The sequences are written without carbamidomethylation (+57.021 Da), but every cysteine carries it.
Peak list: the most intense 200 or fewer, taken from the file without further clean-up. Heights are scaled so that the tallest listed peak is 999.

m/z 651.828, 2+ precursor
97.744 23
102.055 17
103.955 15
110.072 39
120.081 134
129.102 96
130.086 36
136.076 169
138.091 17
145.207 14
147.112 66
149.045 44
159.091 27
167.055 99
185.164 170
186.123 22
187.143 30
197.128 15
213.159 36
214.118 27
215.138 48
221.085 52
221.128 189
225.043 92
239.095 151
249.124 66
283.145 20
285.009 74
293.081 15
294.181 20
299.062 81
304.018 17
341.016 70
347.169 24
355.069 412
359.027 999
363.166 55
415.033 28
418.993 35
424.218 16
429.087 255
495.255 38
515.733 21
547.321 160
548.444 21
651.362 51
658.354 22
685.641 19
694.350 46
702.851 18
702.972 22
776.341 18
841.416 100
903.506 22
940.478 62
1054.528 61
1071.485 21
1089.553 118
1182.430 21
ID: TFNVFAQANYK
P(correct): 99%
Alternative assignments: n/a
Mods: none | Explained intensity: 25% | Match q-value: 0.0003 | Source protein: Iron complex outermembrane recepter protein (SAMN05444388_11291, A0A1M5TY00) | Protein's organism: Flavobacterium johnsoniae | Precursor neutral mass: 1301.641 Da | Order taken from the database: T1-F2, A6-Q7, N9-Y10
Annotation: 120.081: imm(F) | 129.102: y1-H2O | 130.086: y1-NH3 | 136.076: imm(Y) | 147.112: y1 | 221.128: a2 | 249.124: b2 | 347.169: internal FAQ | 363.166: b3 | 424.218: y3 | 495.255: y4 | 694.350: y6 | 841.416: y7 | 940.478: y8 | 1054.528: y9

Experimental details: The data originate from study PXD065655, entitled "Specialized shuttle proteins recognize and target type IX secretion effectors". Sample from Flavobacterium johnsoniae. The sample: strain: CJ1827 (streptomycin-resistant derivative of ATCC 17061); material: cell lysate; medium: Casitone Yeast Extract (CYE); extract: anti-GFP co-immunoprecipitation after DSSO cross-linking. Digestion of the proteins employed trypsin. Data acquired on Q Exactive Plus. Multiply charged fragments may be listed at their singly charged m/z, since the data were charge-deconvoluted.